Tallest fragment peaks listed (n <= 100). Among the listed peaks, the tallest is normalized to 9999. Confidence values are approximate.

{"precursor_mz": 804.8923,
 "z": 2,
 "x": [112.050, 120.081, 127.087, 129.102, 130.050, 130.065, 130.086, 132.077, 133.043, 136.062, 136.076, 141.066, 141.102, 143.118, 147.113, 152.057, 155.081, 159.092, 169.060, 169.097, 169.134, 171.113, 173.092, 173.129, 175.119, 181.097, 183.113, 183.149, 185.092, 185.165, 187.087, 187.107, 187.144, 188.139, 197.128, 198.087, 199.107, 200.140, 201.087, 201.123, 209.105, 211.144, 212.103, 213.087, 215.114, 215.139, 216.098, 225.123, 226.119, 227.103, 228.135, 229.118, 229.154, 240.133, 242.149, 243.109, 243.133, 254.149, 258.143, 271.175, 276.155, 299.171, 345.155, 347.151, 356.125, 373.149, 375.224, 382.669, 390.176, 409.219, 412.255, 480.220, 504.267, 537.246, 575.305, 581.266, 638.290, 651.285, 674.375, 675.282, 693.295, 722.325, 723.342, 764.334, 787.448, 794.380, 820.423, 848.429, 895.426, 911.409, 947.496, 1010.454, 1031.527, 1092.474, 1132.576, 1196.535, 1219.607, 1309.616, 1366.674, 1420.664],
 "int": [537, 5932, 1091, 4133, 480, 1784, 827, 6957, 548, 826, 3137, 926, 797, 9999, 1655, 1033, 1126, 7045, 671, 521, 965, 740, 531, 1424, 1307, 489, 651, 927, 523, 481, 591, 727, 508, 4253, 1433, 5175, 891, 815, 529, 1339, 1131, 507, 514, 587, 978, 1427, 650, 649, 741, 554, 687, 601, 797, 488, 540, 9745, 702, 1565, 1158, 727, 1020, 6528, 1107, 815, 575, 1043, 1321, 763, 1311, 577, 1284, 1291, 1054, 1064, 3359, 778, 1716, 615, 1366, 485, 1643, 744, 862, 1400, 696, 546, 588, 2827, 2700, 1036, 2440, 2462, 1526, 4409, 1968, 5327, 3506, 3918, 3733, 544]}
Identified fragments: {"y1": 147.11, "y2": 276.16, "y3": 375.22, "y4": 504.27, "y5": 575.31, "y6": 674.38, "y9": 1031.53, "y10": 1132.58, "y11": 1219.61, "y12": 1366.67, "b2": 243.11, "b3": 390.18, "y1-H2O": 129.10, "y1-NH3": 130.09, "y2-H2O": 258.14, "b3-NH3": 373.15, "a2": 215.11, "immonium F": 120.08}
Sequence: [Carbamidomethyl]-GQFSTDELVAEVEK
ID confidence: 70%
Lower-ranked matches: none close
Observed mass: 1607.770 Da

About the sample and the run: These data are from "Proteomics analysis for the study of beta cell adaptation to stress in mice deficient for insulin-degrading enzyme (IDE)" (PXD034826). Species of origin: Mus musculus. Protease used: trypsin. The mass spectrometer used for acquisition was timsTOF. Note that fragments of known charge are reported as if singly charged.